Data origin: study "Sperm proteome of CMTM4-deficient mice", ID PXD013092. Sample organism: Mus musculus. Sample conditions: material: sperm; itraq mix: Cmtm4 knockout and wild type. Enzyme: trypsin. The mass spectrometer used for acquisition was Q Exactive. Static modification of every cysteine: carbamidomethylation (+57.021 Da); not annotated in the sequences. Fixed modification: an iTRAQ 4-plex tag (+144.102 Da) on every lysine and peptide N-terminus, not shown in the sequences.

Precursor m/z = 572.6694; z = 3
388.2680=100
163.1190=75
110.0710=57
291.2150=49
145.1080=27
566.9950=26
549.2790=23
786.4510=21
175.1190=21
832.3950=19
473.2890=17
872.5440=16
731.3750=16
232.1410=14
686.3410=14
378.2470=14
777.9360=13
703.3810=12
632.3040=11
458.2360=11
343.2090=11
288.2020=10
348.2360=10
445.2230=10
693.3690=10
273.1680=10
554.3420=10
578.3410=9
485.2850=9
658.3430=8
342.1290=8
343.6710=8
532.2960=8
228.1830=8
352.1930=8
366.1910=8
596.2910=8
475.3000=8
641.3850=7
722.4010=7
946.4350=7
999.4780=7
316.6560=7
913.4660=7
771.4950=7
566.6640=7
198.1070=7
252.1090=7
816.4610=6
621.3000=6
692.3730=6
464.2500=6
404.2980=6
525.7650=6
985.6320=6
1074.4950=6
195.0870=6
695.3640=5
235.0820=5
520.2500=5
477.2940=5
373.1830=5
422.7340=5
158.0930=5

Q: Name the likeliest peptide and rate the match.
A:
1. RGCGGVITLNRPK | 99%

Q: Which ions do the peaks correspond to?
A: cleaved tag = 145.1080; y1 = 291.2150; b5^2 = 316.6560; b6^2 = 366.1910; y2 = 388.2680; b7^2 = 422.7340; b8-H2O^2 = 464.2500; int. TLNR = 485.2850; precursor-H2O^3 = 566.6640; precursor-NH3^3 = 566.9950; b5 = 632.3040; y4-NH3 = 641.3850; a6 = 703.3810; b6 = 731.3750; y5 = 771.4950; y6 = 872.5440; y7 = 985.6320

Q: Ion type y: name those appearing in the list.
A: y1, y2, y5, y6 and y7.

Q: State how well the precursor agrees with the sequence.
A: We calculate m/z 572.6696, so the error is -0.3 ppm.